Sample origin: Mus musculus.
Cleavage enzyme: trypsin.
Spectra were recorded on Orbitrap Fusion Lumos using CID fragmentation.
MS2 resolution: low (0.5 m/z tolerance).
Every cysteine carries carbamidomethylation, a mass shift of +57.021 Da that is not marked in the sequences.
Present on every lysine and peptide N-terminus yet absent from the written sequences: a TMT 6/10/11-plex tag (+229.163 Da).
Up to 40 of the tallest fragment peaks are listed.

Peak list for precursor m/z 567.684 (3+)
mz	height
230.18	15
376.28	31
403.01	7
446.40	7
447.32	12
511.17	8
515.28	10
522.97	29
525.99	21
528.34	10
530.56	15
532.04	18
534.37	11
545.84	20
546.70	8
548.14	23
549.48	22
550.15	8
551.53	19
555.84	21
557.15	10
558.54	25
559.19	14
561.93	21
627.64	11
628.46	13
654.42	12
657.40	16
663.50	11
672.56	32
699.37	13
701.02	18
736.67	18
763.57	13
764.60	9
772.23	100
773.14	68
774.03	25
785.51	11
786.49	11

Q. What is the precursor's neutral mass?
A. The value is 1700.030 Da, the product of (m/z − 1.00728) and 3.

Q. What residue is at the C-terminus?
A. Lysine, written K.

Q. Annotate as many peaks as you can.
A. [(376.28, "y(1)"), (522.97, "y(7)++"), (561.93, "p-H2O+++"), (701.02, "y(10)++"), (657.40, "b(4)"), (628.46, "y(3)-NH3"), (785.51, "b(5)"), (663.50, "b(10)++"), (528.34, "b(3)"), (511.17, "b(3)-NH3")]

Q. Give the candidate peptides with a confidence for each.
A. ANLEQLSAIRK
Match confidence: 99%

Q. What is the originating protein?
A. Spectrin beta chain, non-erythrocytic 1 (Sptbn1, Q62261), residues 727 to 737.

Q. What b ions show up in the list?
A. b3, b4, b5 and b10.